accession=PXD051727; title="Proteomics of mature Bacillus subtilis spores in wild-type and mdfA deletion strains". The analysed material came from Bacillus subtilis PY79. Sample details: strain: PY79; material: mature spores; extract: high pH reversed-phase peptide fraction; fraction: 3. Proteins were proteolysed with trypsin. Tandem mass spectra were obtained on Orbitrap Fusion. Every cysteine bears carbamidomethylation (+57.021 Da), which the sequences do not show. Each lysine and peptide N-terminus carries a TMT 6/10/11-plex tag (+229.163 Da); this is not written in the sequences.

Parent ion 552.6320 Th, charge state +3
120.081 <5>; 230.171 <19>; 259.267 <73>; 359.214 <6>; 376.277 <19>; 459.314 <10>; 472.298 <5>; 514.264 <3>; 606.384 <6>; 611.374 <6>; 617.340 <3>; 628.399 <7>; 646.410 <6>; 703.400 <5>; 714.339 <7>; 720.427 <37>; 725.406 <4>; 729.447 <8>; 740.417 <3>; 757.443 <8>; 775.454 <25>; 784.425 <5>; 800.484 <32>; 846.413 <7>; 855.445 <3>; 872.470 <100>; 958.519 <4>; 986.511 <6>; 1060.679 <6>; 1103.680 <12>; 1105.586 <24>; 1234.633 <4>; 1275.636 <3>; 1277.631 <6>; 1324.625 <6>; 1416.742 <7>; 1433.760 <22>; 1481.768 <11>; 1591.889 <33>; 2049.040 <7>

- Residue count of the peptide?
  It has 9 residues.

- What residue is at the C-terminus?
  Lysine, written K.

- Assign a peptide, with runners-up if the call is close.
  ELREN(+0.98)NFM(+15.99)K
Certainty: very high

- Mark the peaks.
  376.28 = y1 +K, 784.43 = y4 +NFM(+15.99), 359.21 = b1 +E, 472.30 = b2 +L, 628.40 = b3 +R, 757.44 = b4 +E, 872.47 = b5 +N(+0.98), 986.51 = b6 +N, 459.31 = y2-CH4SO, 606.38 = y3-CH4SO, 720.43 = y4-CH4SO, 611.37 = b3-NH3, 740.42 = b4-NH3, 855.45 = b5-NH3, 729.45 = a4, 958.52 = a6, 514.26 = internal LREN(+0.98), 120.08 = imm. F, 230.17 = whole tag

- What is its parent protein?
  Large ribosomal subunit protein uL14 (rplN, P12875), residues 105 to 113.

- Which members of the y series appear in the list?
  y1 and y4.

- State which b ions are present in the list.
  b1, b2, b3, b4, b5 and b6.

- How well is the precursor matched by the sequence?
  We calculate m/z 552.6324, so the error is -0.8 ppm.